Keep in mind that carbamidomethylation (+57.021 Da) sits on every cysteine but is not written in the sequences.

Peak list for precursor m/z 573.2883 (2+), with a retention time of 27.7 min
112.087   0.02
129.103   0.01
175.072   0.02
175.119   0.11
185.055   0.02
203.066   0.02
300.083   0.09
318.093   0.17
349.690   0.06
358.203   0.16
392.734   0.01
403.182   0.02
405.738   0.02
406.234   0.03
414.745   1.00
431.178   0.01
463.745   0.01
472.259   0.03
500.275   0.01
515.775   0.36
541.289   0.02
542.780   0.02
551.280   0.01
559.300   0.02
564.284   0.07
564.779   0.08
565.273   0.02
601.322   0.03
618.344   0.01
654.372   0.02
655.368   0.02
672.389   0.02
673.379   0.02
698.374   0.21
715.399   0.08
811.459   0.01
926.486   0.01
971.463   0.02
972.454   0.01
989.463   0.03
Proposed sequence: DSDLPTWRR (prob. 0.99)
Modified residues: none
Calculated mass: 1144.5625 Da
Precursor mass error: -0.4 ppm
Intensity explained: 92%
Bonds covered: 6 of 8
Residues whose order the peaks leave open: T6-R8
Ion assignments: 175.119: y1 | 618.344: y4 | 715.399: y5 | 358.203: y5++ | 414.745: y6++ | 472.259: y7++ | 515.775: y8++ | 203.066: b2 | 318.093: b3 | 431.178: b4 | 971.463: b8 | 500.275: y3-NH3 | 601.322: y4-NH3 | 698.374: y5-NH3 | 349.690: y5-NH3++ | 811.459: y6-NH3 | 405.738: y6-H2O++ | 406.234: y6-NH3++ | 926.486: y7-NH3 | 463.745: y7-NH3++ | 185.055: b2-H2O | 300.083: b3-H2O | 175.072: a2 | 403.182: a4 | 564.284: p-H2O++ | 564.779: p-NH3++ | 541.289: internal-PTWR | 112.087: immonium R-NH3

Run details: The sample: run type: standard. The fragments were produced by HCD. The sample consists of synthetic peptides.